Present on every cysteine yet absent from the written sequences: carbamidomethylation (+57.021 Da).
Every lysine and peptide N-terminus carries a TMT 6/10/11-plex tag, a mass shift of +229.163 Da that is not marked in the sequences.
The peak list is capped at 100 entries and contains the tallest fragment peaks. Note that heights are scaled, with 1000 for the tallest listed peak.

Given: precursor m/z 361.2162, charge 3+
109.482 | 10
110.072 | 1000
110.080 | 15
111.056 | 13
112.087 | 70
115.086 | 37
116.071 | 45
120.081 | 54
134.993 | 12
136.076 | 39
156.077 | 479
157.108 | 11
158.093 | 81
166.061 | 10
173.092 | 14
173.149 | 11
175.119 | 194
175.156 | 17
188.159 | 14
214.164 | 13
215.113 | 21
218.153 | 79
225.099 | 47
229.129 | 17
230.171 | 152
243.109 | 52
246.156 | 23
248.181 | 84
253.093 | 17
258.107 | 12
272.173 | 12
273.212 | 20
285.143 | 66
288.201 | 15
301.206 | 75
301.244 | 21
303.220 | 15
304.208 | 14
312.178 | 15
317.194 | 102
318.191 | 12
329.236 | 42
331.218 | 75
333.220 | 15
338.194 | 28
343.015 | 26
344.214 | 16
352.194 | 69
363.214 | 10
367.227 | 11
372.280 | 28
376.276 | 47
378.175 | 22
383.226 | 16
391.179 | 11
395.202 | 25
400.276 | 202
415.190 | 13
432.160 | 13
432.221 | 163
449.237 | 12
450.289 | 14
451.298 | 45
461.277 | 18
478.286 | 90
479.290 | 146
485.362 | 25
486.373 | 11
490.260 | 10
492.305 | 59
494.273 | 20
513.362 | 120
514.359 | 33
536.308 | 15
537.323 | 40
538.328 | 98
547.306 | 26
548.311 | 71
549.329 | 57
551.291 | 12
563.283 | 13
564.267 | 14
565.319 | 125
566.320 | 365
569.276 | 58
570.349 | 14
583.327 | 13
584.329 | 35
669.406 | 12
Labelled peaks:
175.119  y1 +R
246.156  y2 +A
317.194  y3 +A
432.221  y4 +D
569.276  y5 +H
285.143  y5(2+)
301.206  b1 +A
400.276  b2 +V
513.362  b3 +I
383.226  b5(2+) +HD
157.108  y1-H2O
158.093  y1-NH3
229.129  y2-NH3
415.190  y4-NH3
273.212  a1
372.280  a2
485.362  a3
225.099  internal-HD-CO
253.093  internal-HD
258.107  internal-DAA
110.072  imm. H
112.087  imm. R-NH3
230.171  whole tag
Matches:
#1 AVIHDAAR (high)
PTMs: only the fixed ones; Theoretical neutral mass: 1080.6243 Da; Matched intensity: 46%; Bonds covered: 7 of 7; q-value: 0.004; Species: Rattus norvegicus; Precursor neutral mass: 1080.627 Da; Specificity: one end was not made by the enzyme; Residues the ladder does not order: none

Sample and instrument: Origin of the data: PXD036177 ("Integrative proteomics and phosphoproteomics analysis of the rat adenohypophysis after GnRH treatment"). organism=Rattus norvegicus. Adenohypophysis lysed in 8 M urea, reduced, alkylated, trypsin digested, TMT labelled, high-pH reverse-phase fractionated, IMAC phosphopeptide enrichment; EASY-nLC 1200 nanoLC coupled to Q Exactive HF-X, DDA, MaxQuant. The sample: material: adenohypophysis; multiplexed conditions: negative control and GnRH (gonadorelin) treated. The digest was prepared with trypsin. Fragmentation by HCD.